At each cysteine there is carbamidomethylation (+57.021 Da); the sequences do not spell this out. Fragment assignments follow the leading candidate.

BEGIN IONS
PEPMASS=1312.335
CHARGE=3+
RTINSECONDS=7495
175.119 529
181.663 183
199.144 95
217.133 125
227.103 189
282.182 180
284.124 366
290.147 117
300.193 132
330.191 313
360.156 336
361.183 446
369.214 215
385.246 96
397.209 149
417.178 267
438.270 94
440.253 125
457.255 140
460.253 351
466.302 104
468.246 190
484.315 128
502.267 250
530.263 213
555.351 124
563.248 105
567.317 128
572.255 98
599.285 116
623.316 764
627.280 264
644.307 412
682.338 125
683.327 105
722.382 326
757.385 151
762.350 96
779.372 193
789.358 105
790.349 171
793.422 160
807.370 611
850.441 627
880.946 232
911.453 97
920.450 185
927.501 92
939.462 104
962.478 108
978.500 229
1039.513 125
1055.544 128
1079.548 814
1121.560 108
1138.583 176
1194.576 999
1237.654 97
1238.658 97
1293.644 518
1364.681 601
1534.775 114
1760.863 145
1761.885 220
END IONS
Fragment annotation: 175.119 y(1); 290.147 y(2); 361.183 y(3); 460.253 y(4); 623.316 y(5); 722.382 y(6); 793.422 y(7); 850.441 y(8); 978.500 y(9); 1079.548 y(10); 1194.576 y(11); 1293.644 y(12); 1364.681 y(13); 1534.775 y(15); 880.946 y(17)^2+; 962.478 y(18)^2+; 199.144 b(2); 300.193 b(3); 484.315 b(5); 555.351 b(6); 1055.544 b(11); 282.182 b(3)-18; 466.302 b(5)-18; 1138.583 b(12)-18; 1237.654 b(13)-18; 227.103 internal PE; 284.124 internal PEG; 360.156 internal PFD; 385.246 internal VTLA; 397.209 internal PEGL; 417.178 internal PFDG; 468.246 internal PEGLA; 530.263 internal PFDGL; 567.317 internal PEGLAV; 644.307 internal PFDGLN; 1238.658 b(13)-18 isotope
Proposed sequence: VVTLAAGSNNQTVLPFDGLNYPEGLAVDTQGAVYVADR
Confidence: secure
Explained intensity: 69%
Cleavages seen: 21 of 37
Source protein: Serine/threonine-protein kinase PknD (pknD, P9WI79)
Residues: 491-528
Protein's organism: Mycobacterium tuberculosis
Precursor neutral mass: 3933.983 Da
Stretches of unproven order: L4-A5, G7-Q11, T12-N20, P22-E23, G24-L25

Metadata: Sampled organism(s): Mycobacterium tuberculosis H37Rv. Protease: trypsin. The data come from Orbitrap Eclipse.